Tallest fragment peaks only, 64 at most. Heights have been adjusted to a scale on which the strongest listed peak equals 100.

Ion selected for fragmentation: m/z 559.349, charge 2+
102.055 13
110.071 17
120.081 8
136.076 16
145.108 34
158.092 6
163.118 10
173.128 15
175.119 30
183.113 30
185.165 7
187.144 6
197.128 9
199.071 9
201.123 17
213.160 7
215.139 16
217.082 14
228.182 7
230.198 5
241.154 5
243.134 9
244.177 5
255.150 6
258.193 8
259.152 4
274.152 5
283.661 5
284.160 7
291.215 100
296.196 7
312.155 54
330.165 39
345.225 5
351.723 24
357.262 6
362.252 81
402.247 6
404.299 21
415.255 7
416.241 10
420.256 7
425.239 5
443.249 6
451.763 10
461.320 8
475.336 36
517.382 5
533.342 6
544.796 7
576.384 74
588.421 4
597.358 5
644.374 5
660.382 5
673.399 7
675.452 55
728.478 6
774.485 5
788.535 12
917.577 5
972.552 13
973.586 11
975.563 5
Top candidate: LSEIVTLAK[+144.1021]
Confidence in the match: confident
Formula: C48[13C]3H92N11[15N]O15; Calculated mass: 1116.6876 Da; Cleavages seen: 7 of 8; Protein: Succinate--CoA ligase [ADP-forming] subunit beta, mitochondrial (Sucla2, Q9Z2I9); Protein positions: 443-451; Measured neutral mass: 1116.683 Da
Fragment assignments:
102.055 13 Imm-E
110.071 17 none
120.081 8 none
136.076 16 none
145.108 34 tag ion
158.092 6 none
163.118 10 none
173.128 15 a2
175.119 30 none
183.113 30 b2-18
185.165 7 internal-IV-28
187.144 6 internal-TL-28
197.128 9 internal-TL-18
199.071 9 internal-SE-18
201.123 17 b2
213.160 7 internal-IV
215.139 16 internal-TL
217.082 14 internal-SE
228.182 7 none
230.198 5 none
241.154 5 none
243.134 9 internal-EI
244.177 5 none
255.150 6 none
258.193 8 none
259.152 4 none
274.152 5 none
283.661 5 none
284.160 7 none
291.215 100 y1
296.196 7 none
312.155 54 b3-18
330.165 39 b3
345.225 5 y2-17
351.723 24 none
357.262 6 none
362.252 81 y2
402.247 6 none
404.299 21 none
415.255 7 a4
416.241 10 none
420.256 7 none
425.239 5 b4-18
443.249 6 b4
451.763 10 none
461.320 8 none
475.336 36 y3
517.382 5 none
533.342 6 none
544.796 7 none
576.384 74 y4
588.421 4 none
597.358 5 none
644.374 5 none
660.382 5 none
673.399 7 none
675.452 55 y5
728.478 6 none
774.485 5 none
788.535 12 y6
917.577 5 y7
972.552 13 none
973.586 11 none
975.563 5 none

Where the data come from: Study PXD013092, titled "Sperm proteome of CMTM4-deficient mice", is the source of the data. The sample comes from Mus musculus. Recorded for this sample: material: sperm; itraq mix: Cmtm4 knockout and wild type. Proteins were subjected to digestion with trypsin. Spectrometer: Q Exactive.